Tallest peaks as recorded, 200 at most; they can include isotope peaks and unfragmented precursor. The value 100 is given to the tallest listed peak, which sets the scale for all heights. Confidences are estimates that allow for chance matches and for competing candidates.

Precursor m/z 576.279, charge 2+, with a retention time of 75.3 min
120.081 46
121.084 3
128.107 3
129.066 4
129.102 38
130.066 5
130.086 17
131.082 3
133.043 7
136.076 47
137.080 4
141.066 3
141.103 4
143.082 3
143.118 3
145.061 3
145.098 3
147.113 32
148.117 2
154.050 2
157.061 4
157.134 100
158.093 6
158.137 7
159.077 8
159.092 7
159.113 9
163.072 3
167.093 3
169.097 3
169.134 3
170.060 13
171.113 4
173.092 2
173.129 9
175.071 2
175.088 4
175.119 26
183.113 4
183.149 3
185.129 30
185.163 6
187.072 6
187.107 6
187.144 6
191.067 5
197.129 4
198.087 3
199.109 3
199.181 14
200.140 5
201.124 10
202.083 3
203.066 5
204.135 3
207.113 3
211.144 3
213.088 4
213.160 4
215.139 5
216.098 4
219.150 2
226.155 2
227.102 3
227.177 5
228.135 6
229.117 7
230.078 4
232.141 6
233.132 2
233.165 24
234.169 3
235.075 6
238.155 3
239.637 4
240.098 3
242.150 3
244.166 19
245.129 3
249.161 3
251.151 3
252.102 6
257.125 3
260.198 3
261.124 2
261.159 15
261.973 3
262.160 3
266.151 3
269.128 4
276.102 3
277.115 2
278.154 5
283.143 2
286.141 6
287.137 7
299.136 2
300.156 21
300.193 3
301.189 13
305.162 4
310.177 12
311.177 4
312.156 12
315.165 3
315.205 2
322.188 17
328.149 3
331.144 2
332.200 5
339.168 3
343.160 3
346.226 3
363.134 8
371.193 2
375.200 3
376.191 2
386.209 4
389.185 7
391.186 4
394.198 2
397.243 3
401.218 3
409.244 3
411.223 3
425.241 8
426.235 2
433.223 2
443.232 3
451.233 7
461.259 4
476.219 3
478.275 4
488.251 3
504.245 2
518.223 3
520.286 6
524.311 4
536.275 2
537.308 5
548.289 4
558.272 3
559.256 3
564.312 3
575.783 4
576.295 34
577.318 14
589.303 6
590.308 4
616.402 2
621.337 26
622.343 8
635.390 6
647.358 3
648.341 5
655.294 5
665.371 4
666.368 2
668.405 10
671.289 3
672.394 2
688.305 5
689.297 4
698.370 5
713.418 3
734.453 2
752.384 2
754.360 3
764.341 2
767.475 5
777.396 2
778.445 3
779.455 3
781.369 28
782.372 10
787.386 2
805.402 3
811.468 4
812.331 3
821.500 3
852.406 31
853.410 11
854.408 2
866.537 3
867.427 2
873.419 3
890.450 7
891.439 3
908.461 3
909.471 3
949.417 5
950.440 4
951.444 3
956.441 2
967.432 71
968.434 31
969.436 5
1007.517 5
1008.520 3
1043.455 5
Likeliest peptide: AIDAC[Carbamidomethyl]GLEFR
Estimated confidence: very strong
Modified residues: carbamidomethylation on C5 | Monoisotopic mass: 1150.5441 Da | Bond coverage: 8 of 9 | Source protein: Pre-mRNA-processing factor 39 (A0A8R1WG01) | Taxon: Bombyx mori | Observed mass: 1150.543 Da | Order taken from the database: A1-I2
Peak labels: y1+ 175.119; y2+ 322.188; y3+ 451.233; y4+ 564.312; y5+ 621.337; y6+ 781.369; y6++ 391.186; y7+ 852.406; y8+ 967.432; b2+ 185.129; b3+ 300.156; b4+ 371.193; y1-NH3+ 158.093; y2-NH3+ 305.162; y3-H2O+ 433.223; y6-NH3+ 764.341; y8-H2O+ 949.417; a2+ 157.134; int C[Carbamidomethyl]GL 331.144; imm(F) 120.081; imm(C(cam)) 133.043; imm(F) isotope 121.084; a2+ isotope 158.137; y5+ isotope 622.343; y6+ isotope 782.372; y7+ isotope 853.410; y7+ 2nd isotope 854.408; y8+ isotope 968.434; y8+ 2nd isotope 969.436

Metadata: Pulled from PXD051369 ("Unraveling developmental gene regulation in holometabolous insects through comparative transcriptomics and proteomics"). The biological material was derived from Bombyx mori. Sample details: material: whole animal; time: egg, freshly laid (white); stage: egg. Digestion protease: trypsin. Mass spectrometer Orbitrap Exploris 480, fragmentation HCD.